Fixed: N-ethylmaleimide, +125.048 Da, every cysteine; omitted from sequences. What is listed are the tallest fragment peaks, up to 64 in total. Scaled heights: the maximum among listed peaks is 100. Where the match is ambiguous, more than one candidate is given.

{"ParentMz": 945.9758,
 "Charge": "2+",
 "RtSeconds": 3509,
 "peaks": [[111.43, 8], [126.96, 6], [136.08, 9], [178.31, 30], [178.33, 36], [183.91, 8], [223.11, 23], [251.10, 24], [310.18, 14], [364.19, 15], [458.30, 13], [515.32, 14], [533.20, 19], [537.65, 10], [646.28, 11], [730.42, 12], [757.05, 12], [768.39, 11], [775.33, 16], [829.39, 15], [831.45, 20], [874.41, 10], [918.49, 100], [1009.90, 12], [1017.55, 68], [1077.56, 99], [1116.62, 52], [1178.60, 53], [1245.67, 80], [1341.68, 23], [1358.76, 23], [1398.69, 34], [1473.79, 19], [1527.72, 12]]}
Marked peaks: {"458.30": "y4", "515.32": "y5 +G", "730.42": "y7 +SQ", "831.45": "y8 +T", "918.49": "y9 +S", "1017.55": "y10 +V", "1116.62": "y11 +V", "1245.67": "y12 +E", "1358.76": "y13 +I", "1473.79": "y14 +D", "533.20": "b5", "646.28": "b6 +I", "775.33": "b7 +E"}
Possible identities:
1. ASMQDIEVVSTSQGPTIK | confident
Modifications: none
Elemental formula: C79H135N21O30S
Explained intensity: 49%
Observed mass: 1889.937 Da

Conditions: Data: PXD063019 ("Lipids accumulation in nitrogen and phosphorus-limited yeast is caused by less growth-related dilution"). Species listed for the study: Yarrowia lipolytica and Rhodotorula toruloides. The proteins had been digested by trypsin. Tandem mass spectra were obtained by HCD.